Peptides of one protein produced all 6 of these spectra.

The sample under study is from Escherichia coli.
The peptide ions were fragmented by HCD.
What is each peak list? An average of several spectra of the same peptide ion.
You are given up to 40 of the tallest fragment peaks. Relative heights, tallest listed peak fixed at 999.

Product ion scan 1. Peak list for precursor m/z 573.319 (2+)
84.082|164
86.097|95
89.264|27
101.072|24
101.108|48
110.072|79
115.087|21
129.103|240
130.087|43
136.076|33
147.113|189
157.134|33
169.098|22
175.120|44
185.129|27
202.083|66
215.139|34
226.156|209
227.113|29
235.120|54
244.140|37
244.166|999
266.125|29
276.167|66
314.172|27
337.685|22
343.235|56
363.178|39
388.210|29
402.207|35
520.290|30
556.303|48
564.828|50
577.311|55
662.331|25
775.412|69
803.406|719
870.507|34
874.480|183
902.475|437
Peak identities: K-NH3 immonium 84.082; L/I immonium 86.097; K immonium 101.108; y1-H2O 129.103; y1-NH3 130.087; Y immonium 136.076; y1 147.113; y2-H2O 226.156; b2-NH3 227.113; b2 244.140; y2 244.166; y5-H2O^2 276.167; b6^2 337.685; y3 343.235; b7^2 402.207; b4 520.290; b5 577.311; a7 775.412; b7 803.406; a8 874.480; b8 902.475
Peptide matches:
1. SRYIGPEVPK	firm

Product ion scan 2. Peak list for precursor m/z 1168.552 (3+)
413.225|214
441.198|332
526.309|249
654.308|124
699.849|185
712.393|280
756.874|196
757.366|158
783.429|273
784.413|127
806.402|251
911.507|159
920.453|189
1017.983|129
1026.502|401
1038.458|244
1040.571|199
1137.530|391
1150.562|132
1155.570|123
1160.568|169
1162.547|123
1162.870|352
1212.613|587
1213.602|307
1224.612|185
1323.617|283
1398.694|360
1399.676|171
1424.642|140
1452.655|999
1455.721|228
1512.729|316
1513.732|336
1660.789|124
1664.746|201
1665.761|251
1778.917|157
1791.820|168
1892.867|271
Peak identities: y3 413.225; internal PDLD 441.198; y4 526.309; internal PDLDVN 654.308; y11^2 699.849; y5 712.393; y12^2 756.874; y12^2 isotope 757.366; y6 783.429; y13^2 806.402; y7 911.507; y15^2 920.453; y17-NH3^2 1017.983; y17^2 1026.502; b10 1038.458; y8 1040.571; b11 1137.530; y9 1155.570; precursor-H2O^3 1162.547; precursor-NH3^3 1162.870; y10 1212.613; y10 isotope 1213.602; y20-H2O^2 1224.612; b12 1323.617; y11 1398.694; y11 isotope 1399.676; a13 1424.642; b13 1452.655; y12 1512.729; y12 isotope 1513.732; b15 1664.746; b15 isotope 1665.761; b17 1892.867
Peptide matches:
1. TFGFGAGREDVWEPDLDVNWGDEKAWLTHR	firm

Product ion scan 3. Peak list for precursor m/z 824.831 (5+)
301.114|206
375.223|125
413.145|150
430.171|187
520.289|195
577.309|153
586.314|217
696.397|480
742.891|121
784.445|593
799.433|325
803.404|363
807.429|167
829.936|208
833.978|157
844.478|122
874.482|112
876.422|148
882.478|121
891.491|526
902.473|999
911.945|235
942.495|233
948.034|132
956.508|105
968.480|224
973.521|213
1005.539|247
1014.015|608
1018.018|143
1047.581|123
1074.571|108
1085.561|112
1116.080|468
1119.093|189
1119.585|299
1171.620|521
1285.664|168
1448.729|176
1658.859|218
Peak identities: y3 375.223; internal WQD 430.171; b4 520.289; b5 577.309; y10^2 586.314; internal PKEDLI 696.397; b13^2 742.891; b14^2 799.433; b7 803.404; y34^5 807.429; y14^2 829.936; y7 844.478; a8 874.482; b8 902.473; y16^2 942.495; b16^2 956.508; y8 973.521; b17^2 1014.015; y9 1074.571; b19^2 1119.093; b19^2 isotope 1119.585; y10 1171.620; y11 1285.664; y12 1448.729; y14 1658.859
Peptide matches:
1. SRYIGPEVPKEDLIWQDPLPQPIYNPTEQDIIDLK	firm

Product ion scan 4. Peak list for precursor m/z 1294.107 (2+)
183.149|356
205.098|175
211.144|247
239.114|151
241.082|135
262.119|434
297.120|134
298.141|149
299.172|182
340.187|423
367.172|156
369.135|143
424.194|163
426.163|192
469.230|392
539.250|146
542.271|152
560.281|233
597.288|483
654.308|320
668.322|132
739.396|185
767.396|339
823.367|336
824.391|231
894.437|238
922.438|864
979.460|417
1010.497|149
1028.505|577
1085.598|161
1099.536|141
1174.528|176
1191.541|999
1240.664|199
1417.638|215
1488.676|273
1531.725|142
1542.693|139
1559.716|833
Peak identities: internal PI-CO 183.149; y1 205.098; internal PI 211.144; b2 239.114; y2 262.119; internal PEA 298.141; internal QGL 299.172; internal PIE 340.187; b4 367.172; b5 424.194; internal PIEE 469.230; y5 560.281; internal PIEEQ 597.288; internal PIEEQG 654.308; b9 823.367; a10 894.437; b10 922.438; b11 979.460; y9-H2O 1010.497; y9 1028.505; y10 1099.536; b13 1191.541; b15 1417.638; b16 1488.676; a17 1531.725; b17-NH3 1542.693; b17 1559.716
Peptide matches:
1. THGAGPTSNVGPDPEAAPIEEQGLGW	firm

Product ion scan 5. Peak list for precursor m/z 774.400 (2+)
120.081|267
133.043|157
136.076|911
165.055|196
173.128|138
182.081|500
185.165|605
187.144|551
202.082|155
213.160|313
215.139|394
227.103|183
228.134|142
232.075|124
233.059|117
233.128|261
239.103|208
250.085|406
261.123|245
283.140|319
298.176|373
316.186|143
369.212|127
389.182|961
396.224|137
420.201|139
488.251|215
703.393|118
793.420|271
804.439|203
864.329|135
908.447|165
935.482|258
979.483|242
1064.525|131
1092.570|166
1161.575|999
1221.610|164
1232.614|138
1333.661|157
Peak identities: a2 187.144; b2 215.139; b3-H2O 298.176; b3 316.186; b4-H2O 369.212; y4 420.201; y7 703.393; y8 804.439; y9 935.482; y10 1064.525; y11 1161.575; y12 1232.614; y13 1333.661
Peptide matches:
1. TLTAPEMTALVGGMR	firm

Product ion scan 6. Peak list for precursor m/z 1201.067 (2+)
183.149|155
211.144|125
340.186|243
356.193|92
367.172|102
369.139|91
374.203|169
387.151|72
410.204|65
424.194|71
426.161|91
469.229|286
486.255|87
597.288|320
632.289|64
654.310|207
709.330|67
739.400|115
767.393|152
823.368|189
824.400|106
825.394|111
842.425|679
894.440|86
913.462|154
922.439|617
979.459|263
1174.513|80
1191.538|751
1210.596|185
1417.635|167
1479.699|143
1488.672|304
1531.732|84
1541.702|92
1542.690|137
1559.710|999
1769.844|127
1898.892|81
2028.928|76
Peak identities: internal PI-CO 183.149; internal PI 211.144; internal PIE 340.186; y4-H2O 356.193; b4 367.172; internal EEQ-H2O 369.139; y4 374.203; internal EEQ 387.151; b5 424.194; internal PIEE 469.229; internal PIEEQ 597.288; y6 632.289; internal PIEEQG 654.310; b8 709.330; b9 823.368; y8-NH3 825.394; y8 842.425; a10 894.440; y9 913.462; b10 922.439; b11 979.459; b13-NH3 1174.513; b13 1191.538; y12 1210.596; b15 1417.635; y15 1479.699; b16 1488.672; a17 1531.732; b17-H2O 1541.702; b17-NH3 1542.690; b17 1559.710; b19 1769.844; b20 1898.892
Peptide matches:
1. THGAGPTSNVGPDPEAAPIEEQGLG	firm

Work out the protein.
Catalase-peroxidase (katG, P13029).

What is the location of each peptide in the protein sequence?
TFGFGAGREDVWEPDLDVNWGDEKAWLTHR (178-207), THGAGPTSNVGPDPEAAPIEEQGLG (272-296), THGAGPTSNVGPDPEAAPIEEQGLGW (272-297), SRYIGPEVPK (420-429), SRYIGPEVPKEDLIWQDPLPQPIYNPTEQDIIDLK (420-454), TLTAPEMTALVGGMR (603-617).

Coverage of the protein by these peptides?
They account for 106 of the protein's 726 residues (15%).